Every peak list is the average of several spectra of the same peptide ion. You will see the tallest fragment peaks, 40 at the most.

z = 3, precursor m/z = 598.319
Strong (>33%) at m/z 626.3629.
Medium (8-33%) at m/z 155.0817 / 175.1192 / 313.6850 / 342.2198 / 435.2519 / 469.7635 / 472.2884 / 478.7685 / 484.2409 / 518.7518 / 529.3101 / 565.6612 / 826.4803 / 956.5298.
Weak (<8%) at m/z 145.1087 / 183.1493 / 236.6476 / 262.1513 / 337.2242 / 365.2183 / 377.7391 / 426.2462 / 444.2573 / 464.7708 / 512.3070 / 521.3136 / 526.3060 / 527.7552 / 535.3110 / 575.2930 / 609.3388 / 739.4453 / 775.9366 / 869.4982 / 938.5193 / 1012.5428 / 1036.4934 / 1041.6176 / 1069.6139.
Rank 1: (itraq4)-LLRSS(ph)ADSLPGPISR
Assignment confidence: fair
Next best: (itraq4)-LLRS(ph)SADSLPGPISR, speculative
Source protein: Nuclear receptor coactivator 5 (Ncoa5, Q91W39)
Annotation for the leading candidate: cleaved tag at 145.1087 | int. PG at 155.0817 | y1 at 175.1192 | y4++ at 236.6476 | y2 at 262.1513 | y6++ at 313.6850 | b5-H3PO4++ at 342.2198 | int. LPGP at 365.2183 | b6-H3PO4++ at 377.7391 | b7-H3PO4++ at 435.2519 | y4 at 472.2884 | b8-H3PO4++ at 478.7685 | b7++ at 484.2409 | b8-H2O++ at 518.7518 | b8++ at 527.7552 | y5 at 529.3101 | b9-H3PO4++ at 535.3110 | precursor-H3PO4+++ at 565.6612 | b9-H2O++ at 575.2930 | y6-NH3 at 609.3388 | y6 at 626.3629 | y7 at 739.4453 | y8 at 826.4803 | b7-H3PO4 at 869.4982 | b8-H3PO4 at 956.5298 | y10 at 1012.5428 | b8-H2O at 1036.4934 | b9-H3PO4 at 1069.6139

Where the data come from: The biological material was derived from Mus musculus. Precursor fragmentation: HCD.